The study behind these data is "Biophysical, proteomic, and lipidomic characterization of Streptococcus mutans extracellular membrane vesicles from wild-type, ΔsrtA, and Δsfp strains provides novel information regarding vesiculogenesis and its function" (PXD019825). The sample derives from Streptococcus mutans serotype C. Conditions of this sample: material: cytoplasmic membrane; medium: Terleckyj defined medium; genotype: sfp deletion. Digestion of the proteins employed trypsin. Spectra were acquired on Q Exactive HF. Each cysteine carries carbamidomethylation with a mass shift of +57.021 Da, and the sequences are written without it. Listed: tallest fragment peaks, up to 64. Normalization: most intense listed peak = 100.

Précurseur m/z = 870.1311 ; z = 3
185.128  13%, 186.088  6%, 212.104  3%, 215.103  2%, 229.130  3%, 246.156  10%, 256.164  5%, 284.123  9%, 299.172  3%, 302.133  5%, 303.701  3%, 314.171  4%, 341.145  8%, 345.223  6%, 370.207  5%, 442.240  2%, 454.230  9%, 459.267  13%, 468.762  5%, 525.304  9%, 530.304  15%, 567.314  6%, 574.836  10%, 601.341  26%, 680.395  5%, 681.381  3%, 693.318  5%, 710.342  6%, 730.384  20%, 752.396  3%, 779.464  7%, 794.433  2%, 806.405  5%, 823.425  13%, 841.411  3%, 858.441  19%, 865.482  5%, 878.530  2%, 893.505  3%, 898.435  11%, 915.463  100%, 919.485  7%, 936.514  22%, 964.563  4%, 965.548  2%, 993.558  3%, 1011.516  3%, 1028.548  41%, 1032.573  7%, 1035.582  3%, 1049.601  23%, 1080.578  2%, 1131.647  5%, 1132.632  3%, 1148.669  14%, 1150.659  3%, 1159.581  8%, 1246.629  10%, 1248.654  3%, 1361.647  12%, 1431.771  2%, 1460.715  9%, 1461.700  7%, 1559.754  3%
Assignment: ALANPNEILLVVDSMIGQEAANVAR
ID confidence: 0.99
Formula: C112H190N32O37S; Calculated monoisotopic mass: 2607.3690 Da; Error: +0.9 ppm; Cleavages seen: 20 of 24; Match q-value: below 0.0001; Protein match: Signal recognition particle protein (ffh, Q54431); Location: 211-235; Organism: Streptococcus mutans; Residues whose order the peaks leave open: A1-L2, P5-E7, A24-R25
Fragment annotation:
y2	246.156
y3	345.223
y4	459.267
y5	530.304
y6	601.341
y7	730.384
y8	858.441
y9	915.463
y10	1028.548
y11	1159.581
y12	1246.629
y13	1361.647
y14	1460.715
b2	185.128
b3	256.164
b4	370.207
b7	710.342
b8	823.425
b9	936.514
b10	1049.601
b11	1148.669
y2-NH3	229.130
y4-NH3	442.240
y8-NH3	841.411
y9-NH3	898.435
y10-NH3	1011.516
b7-NH3	693.318
b8-NH3	806.405
b9-NH3	919.485
b10-NH3	1032.573
b11-NH3	1131.647
b14-H2O	1431.771
internal-AN	186.088
internal-NP	212.104
internal-VD	215.103
internal-VDS-H2O	284.123
internal-LAN	299.172
internal-VDS	302.133
internal-VVD	314.171
internal-PNE	341.145
internal-PNEI	454.230
internal-PNEIL	567.314
internal-PNEILL	680.395